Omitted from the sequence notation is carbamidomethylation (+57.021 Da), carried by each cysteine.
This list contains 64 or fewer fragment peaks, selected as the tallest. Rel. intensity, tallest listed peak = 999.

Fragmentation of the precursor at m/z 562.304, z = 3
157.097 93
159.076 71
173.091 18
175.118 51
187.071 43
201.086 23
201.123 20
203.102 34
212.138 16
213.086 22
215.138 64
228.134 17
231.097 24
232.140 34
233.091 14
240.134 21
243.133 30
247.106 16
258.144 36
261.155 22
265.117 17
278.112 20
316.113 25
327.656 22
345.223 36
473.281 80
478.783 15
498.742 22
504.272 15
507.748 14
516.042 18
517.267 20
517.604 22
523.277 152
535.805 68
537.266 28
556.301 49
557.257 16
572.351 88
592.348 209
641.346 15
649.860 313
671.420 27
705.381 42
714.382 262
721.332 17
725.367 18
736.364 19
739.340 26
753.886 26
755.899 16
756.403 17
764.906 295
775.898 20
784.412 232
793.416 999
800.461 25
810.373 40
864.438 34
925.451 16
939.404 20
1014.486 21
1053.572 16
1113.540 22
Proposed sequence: unidentified
Neutral mass: 1683.890 Da

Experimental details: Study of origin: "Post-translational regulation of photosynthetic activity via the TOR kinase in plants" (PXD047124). This one is from Nicotiana benthamiana. Conditions of this sample: material: leaf; treatment: AZD-8055 (TOR inhibitor); dose: 10 µM. Proteins were digested with trypsin. Data were collected with HCD fragmentation on Q Exactive.